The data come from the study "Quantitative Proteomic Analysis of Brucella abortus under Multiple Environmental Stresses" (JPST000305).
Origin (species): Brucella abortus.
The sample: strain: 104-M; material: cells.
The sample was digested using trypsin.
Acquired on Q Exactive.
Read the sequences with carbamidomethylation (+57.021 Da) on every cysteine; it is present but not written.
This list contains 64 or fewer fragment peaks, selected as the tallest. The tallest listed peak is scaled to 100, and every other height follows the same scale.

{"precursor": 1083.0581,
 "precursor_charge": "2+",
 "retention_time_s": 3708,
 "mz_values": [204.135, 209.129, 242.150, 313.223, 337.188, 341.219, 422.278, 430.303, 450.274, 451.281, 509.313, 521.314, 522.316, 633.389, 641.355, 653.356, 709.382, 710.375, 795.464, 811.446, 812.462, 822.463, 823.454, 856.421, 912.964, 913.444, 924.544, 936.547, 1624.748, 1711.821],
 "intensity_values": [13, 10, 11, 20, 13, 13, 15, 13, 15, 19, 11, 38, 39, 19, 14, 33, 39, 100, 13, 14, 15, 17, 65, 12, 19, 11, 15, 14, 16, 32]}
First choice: IAGVLSGFTAEEIKDSVEDGK
Est. probability: 90%
Precursor error: +5.4 ppm
Intensity explained: 20%
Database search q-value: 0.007
Source protein: Chaperonin, 33 kDa (BruAb1_0329, Q57F55)
Location: 299-319
Protein's organism: Brucella abortus
Peaks accounted for:
y2: 204.135
b3: 242.150
a4: 313.223
b4: 341.219
y16++: 856.421
y17++: 912.964
y15: 1624.748
y16: 1711.821